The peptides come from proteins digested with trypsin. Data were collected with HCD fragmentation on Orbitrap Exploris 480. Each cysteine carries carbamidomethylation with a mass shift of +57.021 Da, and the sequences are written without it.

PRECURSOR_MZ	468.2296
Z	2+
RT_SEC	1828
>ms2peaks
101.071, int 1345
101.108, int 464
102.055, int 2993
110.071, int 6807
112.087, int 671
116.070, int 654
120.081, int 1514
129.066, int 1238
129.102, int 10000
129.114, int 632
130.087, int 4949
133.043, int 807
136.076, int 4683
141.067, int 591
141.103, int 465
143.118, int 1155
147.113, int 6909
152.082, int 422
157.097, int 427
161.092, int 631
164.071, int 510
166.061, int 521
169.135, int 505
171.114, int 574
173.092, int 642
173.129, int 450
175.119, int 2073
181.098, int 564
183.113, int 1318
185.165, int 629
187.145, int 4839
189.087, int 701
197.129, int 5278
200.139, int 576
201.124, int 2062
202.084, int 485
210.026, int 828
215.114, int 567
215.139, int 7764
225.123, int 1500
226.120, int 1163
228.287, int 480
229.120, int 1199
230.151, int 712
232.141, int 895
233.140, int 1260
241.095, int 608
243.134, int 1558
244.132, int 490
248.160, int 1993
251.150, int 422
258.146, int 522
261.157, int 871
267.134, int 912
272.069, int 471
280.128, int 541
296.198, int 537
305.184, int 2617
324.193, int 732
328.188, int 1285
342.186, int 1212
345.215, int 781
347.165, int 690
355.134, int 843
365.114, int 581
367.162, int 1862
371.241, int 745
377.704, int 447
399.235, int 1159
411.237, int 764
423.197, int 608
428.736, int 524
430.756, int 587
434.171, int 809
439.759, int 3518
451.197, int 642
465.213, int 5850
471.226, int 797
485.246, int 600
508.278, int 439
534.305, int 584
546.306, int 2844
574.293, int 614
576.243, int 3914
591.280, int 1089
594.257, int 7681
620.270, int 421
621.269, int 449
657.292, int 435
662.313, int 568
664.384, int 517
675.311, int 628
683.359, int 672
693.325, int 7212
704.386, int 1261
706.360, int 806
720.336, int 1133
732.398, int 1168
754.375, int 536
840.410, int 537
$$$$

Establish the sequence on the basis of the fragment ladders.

Precursor record: m/z 468.2296 | charge 2+ | neutral mass 934.445 Da.

The y ladder begins at 19.018 (water plus a proton) and is read from the C-terminus:
y1 147.113: +128.095 = K
y2 248.160: +101.047 = T
y3 305.184: +57.024 = G
y4 465.213: +160.029 = C(+57.02)
y5 594.257: +129.044 = E
y6 693.325: +99.068 = V
Last y -> MH+ (whole peptide): 242.13 = tentatively E + L/I, or K + N, order unknown

These steps get as far as {242.13}VECGTK, leaving the gaps open.

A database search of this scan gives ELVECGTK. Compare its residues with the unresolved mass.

242.13 Da is EL, whose residues add up to 242.127.
Whole peptide: calculated 934.443 Da, measured 934.445.

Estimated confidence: confident
What each peak is: 101.108 is imm. K; 102.055 is a(1)+; 129.102 is y(1)-H2O+; 130.087 is y(1)-NH3+; 133.043 is imm. C(cam); 147.113 is y(1)+; 215.139 is a(2)+; 225.123 is b(2)-H2O+; 230.151 is y(2)-H2O+; 243.134 is b(2)+; 248.160 is y(2)+; 305.184 is y(3)+; 324.193 is b(3)-H2O+; 347.165 is y(6)++; 465.213 is y(4)+; 576.243 is y(5)-H2O+; 594.257 is y(5)+; 675.311 is y(6)-H2O+; 693.325 is y(6)+